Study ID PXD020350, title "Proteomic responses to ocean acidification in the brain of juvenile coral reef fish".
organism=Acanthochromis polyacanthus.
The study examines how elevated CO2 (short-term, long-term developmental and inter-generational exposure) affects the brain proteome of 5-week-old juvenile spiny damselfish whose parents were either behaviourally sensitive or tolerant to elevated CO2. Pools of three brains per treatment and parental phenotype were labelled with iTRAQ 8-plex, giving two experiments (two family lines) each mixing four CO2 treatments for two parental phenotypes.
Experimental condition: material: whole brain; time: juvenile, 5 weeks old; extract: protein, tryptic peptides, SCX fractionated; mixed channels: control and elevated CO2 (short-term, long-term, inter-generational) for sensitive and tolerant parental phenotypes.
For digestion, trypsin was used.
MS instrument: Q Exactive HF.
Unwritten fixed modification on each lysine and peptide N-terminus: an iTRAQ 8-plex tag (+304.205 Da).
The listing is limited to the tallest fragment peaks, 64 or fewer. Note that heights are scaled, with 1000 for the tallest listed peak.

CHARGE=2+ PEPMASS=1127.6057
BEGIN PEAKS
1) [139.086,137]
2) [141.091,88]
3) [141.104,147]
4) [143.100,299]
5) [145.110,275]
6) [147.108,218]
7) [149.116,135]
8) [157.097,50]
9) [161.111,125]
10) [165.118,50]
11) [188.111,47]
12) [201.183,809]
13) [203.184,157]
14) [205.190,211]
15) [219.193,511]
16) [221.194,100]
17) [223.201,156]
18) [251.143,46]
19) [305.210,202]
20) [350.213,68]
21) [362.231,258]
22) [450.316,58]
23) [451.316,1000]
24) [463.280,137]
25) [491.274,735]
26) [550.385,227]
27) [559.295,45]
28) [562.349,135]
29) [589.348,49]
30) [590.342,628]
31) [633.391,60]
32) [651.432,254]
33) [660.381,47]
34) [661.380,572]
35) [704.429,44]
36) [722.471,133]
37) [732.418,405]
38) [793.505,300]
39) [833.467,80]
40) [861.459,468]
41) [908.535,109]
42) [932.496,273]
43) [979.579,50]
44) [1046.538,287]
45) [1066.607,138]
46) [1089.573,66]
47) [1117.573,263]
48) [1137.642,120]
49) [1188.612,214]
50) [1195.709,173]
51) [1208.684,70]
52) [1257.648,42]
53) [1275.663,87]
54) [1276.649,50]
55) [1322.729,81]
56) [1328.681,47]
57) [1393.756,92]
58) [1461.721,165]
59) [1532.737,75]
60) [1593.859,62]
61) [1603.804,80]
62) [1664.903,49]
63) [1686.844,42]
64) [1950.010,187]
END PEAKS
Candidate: GEVAAEANAASADAATVK (secure)
Modified residues: only the fixed ones | Formula: C81[13C]14H160N26[15N]2O34 | Precursor mass error: -4.2 ppm | Bonds covered: 17 of 17 | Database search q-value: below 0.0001 | Protein match: MARCKS-like 1b (A0A3Q1ED37) | Neutral mass: 2253.197 Da
Peak identities: {"451.32": "y1", "550.39": "y2", "651.43": "y3", "722.47": "y4", "793.51": "y5", "908.54": "y6", "979.58": "y7", "1066.61": "y8", "1137.64": "y9", "1208.68": "y10", "1322.73": "y11", "1393.76": "y12", "1593.86": "y14", "362.23": "b1", "491.27": "b2", "590.34": "b3", "661.38": "b4", "732.42": "b5", "861.46": "b6", "932.50": "b7", "1046.54": "b8", "1117.57": "b9", "1188.61": "b10", "1275.66": "b11", "1461.72": "b13", "1532.74": "b14", "1603.80": "b15", "1257.65": "b11-H2O", "1328.68": "b12-H2O", "1686.84": "b16-H2O", "463.28": "a2", "562.35": "a3", "833.47": "a6", "305.21": "tag ion"}